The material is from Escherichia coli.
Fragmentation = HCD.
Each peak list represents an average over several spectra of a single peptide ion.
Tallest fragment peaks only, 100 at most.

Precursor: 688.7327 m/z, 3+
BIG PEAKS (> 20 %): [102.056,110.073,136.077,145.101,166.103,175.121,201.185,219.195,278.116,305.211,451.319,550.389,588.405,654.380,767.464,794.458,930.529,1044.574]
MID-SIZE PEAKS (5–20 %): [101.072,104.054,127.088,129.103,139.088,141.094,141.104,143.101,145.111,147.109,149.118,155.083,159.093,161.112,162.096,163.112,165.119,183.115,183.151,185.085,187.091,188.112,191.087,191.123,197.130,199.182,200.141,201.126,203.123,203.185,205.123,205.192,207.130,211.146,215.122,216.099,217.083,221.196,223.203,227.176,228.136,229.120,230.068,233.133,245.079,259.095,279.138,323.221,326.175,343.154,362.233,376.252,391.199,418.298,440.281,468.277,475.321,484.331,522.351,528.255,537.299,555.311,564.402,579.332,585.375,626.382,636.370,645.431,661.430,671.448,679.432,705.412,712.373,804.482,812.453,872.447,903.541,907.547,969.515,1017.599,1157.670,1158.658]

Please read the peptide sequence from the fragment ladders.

Precursor m/z 688.7327, charge 3+, neutral mass 2063.176 Da.

The y-ion series, read from the C-terminus, with a start of 19.018 (water plus a proton):
y1 451.319: +432.301 = K(+304.21)
y2 550.389: +99.070 = V
y3 679.432: +129.043 = E
y4 794.458: +115.026 = D
y5 907.547: +113.089 = L/I
Interval from the last y ion to the full peptide (MH+): 1156.64 = residues not identified by this step

With a proton (1.007) as the starting point, the b ladder from the N-terminus reads:
b1 468.277: +467.270 = Y with the terminal +304.21
b2 555.311: +87.034 = S
b3 654.380: +99.069 = V
b4 767.464: +113.084 = L/I
b5 930.529: +163.065 = Y
b6 1044.574: +114.045 = N

From b 1044.574, y 907.547 and the neutral mass: 113.07 = L/I

The peptide in the match is [iTRAQ8plex]-YSVIYNLIDEVK[iTRAQ8plex], at 2063.176 Da by calculation. Note that the steps do not separate L from I.

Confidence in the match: very strong
Matched peaks: immonium E 102.056 | immonium Y 136.077 | tag ion 305.211 | internal IYN 391.199 | a1 440.281 | y1 451.319 | b1 468.277 | b2-H2O 537.299 | y2 550.389 | b2 555.311 | a3 626.382 | b3-H2O 636.370 | b3 654.380 | y3-H2O 661.430 | y3 679.432 | b4 767.464 | y4 794.458 | y5 907.547 | b5 930.529 | b6 1044.574